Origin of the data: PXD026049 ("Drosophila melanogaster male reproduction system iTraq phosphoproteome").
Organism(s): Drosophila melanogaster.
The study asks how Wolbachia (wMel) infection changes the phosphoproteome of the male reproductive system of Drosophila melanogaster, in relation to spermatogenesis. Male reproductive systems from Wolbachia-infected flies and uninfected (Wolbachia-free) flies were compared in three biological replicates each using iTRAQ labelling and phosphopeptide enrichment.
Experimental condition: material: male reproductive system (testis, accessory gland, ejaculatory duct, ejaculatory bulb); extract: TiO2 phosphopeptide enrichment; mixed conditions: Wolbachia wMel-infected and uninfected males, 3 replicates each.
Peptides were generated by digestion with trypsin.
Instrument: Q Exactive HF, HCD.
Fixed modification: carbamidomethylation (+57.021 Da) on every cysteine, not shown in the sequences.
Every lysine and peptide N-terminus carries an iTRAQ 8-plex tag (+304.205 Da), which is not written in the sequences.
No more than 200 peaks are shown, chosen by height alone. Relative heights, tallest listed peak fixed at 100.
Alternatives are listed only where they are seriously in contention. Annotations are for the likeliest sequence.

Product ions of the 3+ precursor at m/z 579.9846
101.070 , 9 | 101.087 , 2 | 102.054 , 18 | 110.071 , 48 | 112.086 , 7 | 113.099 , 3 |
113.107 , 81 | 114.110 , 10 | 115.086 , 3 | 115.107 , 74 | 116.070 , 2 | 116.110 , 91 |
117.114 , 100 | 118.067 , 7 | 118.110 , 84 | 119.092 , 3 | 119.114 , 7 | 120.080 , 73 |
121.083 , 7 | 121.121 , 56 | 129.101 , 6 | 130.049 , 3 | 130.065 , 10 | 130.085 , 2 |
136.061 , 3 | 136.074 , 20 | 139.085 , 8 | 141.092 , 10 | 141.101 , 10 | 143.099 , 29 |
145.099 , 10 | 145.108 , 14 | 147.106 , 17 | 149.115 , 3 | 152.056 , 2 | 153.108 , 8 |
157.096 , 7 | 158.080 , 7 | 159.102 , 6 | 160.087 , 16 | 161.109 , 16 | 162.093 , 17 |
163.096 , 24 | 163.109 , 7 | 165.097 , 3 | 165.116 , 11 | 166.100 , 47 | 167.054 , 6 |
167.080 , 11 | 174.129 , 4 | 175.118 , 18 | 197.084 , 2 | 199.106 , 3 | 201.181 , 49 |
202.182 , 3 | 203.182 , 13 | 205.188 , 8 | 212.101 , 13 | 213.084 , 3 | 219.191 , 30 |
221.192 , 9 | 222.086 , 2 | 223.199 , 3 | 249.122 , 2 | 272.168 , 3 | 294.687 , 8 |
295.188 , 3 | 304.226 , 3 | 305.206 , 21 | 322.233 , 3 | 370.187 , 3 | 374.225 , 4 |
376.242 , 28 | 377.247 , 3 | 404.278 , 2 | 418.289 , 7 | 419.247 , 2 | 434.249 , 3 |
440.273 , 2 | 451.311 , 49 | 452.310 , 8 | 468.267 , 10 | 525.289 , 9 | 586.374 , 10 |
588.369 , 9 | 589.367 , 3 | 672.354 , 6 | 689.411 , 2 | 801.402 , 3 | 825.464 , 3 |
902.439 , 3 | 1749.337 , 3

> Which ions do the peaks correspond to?
* 451.311 = y1
* 588.369 = y2
* 294.687 = y2^2+
* 689.411 = y3
* 468.267 = b1
* 525.289 = b2
* 672.354 = b3
* 801.402 = b4
* 902.439 = b5
* 440.273 = a1
* 102.054 = E immonium
* 110.071 = H immonium
* 136.074 = Y immonium
* 305.206 = whole tag
* 113.107 = reporter
* 114.110 = reporter
* 115.107 = reporter
* 116.110 = reporter
* 117.114 = reporter
* 118.110 = reporter
* 119.114 = reporter
* 121.121 = reporter
* 295.188 = y2^2+ M+1
* 452.310 = y1 M+1

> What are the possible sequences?
YGFETFTHK [99%]

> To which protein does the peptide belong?
Aldehyde dehydrogenase type III, isoform Q (Aldh-III, A0A0C4DHC8), residues 483 to 491; number of other genes with the same peptide: 2.

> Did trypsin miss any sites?
None.